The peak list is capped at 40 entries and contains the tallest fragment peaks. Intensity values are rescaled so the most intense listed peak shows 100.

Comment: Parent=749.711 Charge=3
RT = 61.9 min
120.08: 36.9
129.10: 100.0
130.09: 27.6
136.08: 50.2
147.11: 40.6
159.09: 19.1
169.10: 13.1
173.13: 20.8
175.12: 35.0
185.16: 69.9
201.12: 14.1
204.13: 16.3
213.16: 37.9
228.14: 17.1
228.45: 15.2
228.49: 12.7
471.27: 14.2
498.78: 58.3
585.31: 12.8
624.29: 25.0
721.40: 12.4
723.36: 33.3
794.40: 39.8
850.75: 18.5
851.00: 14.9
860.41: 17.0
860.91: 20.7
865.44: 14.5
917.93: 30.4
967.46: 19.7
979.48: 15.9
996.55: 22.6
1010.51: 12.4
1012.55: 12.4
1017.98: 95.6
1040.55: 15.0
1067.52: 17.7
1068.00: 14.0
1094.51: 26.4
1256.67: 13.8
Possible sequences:
1. LNQVSRDQVLDNAAVQFCAR - 90%
Modifications: none | Elemental formula: C94H155N31O31S | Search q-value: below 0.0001 | From protein: Cell division control protein 6 homolog (CDC6, Q99741) | Location: 359-378 | Neutral mass: 2246.111 Da | Order not shown by the fragments: Q3-V9, Q16-A19
Marked peaks:
Imm-F 120.08
y1 175.12
b2 228.14
internal QVSR 471.27
y5 624.29
y6 723.36
y7 794.40
y8 865.44
y9 979.48
y18 2+ 1010.51
a9 1012.55
b9 1040.55
y19 2+ 1067.52
y10 1094.51

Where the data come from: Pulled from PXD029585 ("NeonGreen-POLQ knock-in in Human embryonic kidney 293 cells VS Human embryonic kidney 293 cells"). The biological material was derived from Homo sapiens. Conditions of this sample: strain: HEK-293T; material: nuclear extract; extract: mNeonGreen-Trap immunoprecipitation. The peptides come from proteins digested with trypsin. Tandem mass spectra were obtained on Orbitrap Exploris 480 by means of HCD fragmentation.